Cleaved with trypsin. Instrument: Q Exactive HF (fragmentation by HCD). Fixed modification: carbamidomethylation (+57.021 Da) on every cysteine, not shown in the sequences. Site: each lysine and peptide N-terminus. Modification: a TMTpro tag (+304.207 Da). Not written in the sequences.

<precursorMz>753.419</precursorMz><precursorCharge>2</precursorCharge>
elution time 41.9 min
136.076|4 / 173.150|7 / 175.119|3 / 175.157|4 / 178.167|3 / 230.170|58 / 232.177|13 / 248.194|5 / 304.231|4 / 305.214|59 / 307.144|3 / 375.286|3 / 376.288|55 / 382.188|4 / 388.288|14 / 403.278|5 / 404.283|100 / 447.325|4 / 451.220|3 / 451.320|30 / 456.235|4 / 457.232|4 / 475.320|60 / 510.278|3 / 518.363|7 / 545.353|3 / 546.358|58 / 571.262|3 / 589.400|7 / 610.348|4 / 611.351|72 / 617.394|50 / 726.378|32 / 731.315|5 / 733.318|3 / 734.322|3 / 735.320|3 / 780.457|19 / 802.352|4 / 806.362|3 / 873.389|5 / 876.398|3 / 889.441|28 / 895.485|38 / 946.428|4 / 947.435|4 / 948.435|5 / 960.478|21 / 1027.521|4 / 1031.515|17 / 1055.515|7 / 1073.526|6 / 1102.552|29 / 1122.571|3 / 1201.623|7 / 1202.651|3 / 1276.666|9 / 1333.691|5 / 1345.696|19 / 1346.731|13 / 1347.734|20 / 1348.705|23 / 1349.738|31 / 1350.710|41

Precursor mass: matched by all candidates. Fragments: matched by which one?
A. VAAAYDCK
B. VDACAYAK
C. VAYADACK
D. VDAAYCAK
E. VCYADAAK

VAAAYDCK, labeled A. The matched b and y ions number 14 for A, 4 for B, 8 for C, 4 for D and 4 for E.

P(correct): 99%
Matched peaks:
- 136.076: Imm-Y
- 305.214: intact tag
- 376.288: a1
- 404.283: b1
- 447.325: a2
- 451.320: y1
- 475.320: b2
- 518.363: a3
- 546.358: b3
- 589.400: a4
- 611.351: y2
- 617.394: b4
- 726.378: y3
- 780.457: b5
- 889.441: y4
- 895.485: b6
- 960.478: y5
- 1027.521: a7
- 1031.515: y6
- 1055.515: b7
- 1102.552: y7